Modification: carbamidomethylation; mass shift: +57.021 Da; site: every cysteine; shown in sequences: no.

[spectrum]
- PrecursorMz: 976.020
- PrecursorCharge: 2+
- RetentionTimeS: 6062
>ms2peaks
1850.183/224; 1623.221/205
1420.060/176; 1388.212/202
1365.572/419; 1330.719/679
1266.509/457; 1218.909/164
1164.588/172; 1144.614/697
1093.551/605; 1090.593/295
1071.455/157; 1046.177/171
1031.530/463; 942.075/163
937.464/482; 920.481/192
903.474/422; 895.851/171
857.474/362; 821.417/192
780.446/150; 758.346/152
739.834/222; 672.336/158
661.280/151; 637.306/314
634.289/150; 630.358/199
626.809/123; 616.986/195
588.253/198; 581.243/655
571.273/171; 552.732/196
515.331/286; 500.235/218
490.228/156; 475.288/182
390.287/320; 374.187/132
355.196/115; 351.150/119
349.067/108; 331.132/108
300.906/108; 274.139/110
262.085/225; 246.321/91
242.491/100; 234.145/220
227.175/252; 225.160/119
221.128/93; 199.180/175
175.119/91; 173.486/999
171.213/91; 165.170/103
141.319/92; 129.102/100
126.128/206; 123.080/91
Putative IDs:
* TATFSISVLQCLDIQVR | very high, 99%
Chemical formula: C85H143N23O27S
Calculated monoisotopic mass: 1950.0244 Da
Share of listed intensity explained: 21%
Cleavages seen: 8 of 16
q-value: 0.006
Neutral mass: 1950.025 Da
Fragment ions: y1+ +R = 175.119 | y4+ +IQV = 515.331 | y5+ +D = 630.358 | y7+ +CL = 903.474 | y8+ +Q = 1031.530 | y9+ +L = 1144.614 | y11+ +SV = 1330.719 | b3+ +TAT = 274.139 | b5-H2O+ = 490.228

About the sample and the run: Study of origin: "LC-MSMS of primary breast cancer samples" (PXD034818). Material from Homo sapiens was analysed. Conditions of this sample: material: primary breast tumour tissue; clinical group: breast cancer; treatment: none (no chemotherapy before resection); extract: MHC class I-associated peptides. Peptides were produced with trypsin as the protease. Instrument = Orbitrap Fusion.